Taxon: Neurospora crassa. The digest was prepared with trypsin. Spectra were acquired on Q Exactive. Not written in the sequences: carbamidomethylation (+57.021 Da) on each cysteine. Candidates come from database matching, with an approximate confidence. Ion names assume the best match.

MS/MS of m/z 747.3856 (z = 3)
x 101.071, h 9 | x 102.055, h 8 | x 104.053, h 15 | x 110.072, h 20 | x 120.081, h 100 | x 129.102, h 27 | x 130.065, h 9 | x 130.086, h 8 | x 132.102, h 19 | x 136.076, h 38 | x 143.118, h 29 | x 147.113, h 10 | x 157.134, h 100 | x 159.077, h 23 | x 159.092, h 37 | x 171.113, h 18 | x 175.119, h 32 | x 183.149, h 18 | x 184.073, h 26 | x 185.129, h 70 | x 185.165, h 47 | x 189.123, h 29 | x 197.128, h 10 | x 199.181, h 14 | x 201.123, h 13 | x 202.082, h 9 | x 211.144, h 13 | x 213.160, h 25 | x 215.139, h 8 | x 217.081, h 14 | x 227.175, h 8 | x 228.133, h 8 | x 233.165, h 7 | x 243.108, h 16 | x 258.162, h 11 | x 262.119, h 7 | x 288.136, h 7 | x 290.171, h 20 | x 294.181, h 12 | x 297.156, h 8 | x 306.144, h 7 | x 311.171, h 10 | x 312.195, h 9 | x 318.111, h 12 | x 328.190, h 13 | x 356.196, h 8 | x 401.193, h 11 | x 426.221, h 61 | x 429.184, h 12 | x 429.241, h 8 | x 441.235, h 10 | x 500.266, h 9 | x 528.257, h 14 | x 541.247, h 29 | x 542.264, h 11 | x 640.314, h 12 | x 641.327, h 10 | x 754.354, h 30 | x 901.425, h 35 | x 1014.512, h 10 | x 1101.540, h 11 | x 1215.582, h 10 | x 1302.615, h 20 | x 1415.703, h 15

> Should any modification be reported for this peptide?
The answer is no.

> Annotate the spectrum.
  175.119 y1 +R
  426.221 y4 +GGH
  541.247 y5 +D
  640.314 y6 +V
  754.354 y7 +N
  901.425 y8 +F
  1014.512 y9 +L
  1101.540 y10 +S
  1215.582 y11 +N
  1302.615 y12 +S
  1415.703 y13 +L
  185.129 b2 +AL
  262.119 y5-H2O++
  542.264 y10-H2O++
  157.134 a2
  143.118 int(LG-CO)
  171.113 int(LG)
  184.073 int(SN-H2O)
  185.165 int(VL-CO)
  199.181 int(LL-CO)
  201.123 int(LS)
  202.082 int(SN)
  213.160 int(VL)
  227.175 int(LL)
  228.133 int(LGG)
  243.108 int(GGGA)
  110.072 imm(H)
  120.081 imm(F)
  159.092 imm(W)

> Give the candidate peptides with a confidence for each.
- ALLGGGAWVLSNSLFNVDGGHR, probability 99%

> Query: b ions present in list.
b2.

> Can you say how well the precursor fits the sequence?
Taking 747.3905 as the calculated m/z, the error equals -6.6 ppm.

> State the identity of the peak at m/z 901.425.
At m/z 901.425: y8, corresponding to the last 8 residues (FNVDGGHR), charge 1+.